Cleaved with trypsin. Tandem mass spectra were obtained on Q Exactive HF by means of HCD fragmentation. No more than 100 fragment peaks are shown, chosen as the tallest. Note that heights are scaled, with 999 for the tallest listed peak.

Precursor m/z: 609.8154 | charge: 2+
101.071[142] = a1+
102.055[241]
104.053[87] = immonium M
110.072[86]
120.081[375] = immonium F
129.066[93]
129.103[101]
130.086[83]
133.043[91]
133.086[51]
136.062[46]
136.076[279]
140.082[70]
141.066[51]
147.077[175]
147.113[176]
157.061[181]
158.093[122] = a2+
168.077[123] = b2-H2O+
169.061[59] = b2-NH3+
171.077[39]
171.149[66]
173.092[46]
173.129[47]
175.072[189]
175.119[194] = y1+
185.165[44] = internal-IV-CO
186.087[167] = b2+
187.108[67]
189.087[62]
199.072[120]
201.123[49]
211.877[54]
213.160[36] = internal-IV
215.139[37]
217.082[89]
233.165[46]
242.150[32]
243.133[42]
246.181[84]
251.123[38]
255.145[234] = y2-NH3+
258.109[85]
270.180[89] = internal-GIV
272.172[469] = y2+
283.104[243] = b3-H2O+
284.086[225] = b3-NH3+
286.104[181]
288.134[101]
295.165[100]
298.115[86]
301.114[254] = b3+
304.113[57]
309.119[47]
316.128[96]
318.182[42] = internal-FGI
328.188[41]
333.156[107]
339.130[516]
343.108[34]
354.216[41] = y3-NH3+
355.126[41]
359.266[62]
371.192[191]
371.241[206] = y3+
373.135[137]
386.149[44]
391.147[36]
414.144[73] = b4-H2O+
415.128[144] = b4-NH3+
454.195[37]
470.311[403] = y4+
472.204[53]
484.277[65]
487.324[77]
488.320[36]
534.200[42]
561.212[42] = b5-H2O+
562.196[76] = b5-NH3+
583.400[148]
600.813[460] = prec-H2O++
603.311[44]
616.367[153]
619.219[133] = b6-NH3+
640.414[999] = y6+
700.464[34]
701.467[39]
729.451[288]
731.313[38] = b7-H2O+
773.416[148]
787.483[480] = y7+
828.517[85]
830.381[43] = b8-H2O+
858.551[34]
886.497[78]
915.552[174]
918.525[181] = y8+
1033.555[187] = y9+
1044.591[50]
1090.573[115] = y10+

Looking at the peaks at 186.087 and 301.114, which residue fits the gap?
The observed gap, 115.027, agrees with the residue mass of aspartate (D), 115.027.

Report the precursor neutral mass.
In daltons, 1217.616, from (m/z − 1.00728) × 2.

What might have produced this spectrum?
QGDMFGIVVPR
Estimated probability: 90%
Lower-ranked matches: nothing close

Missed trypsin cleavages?
It has none.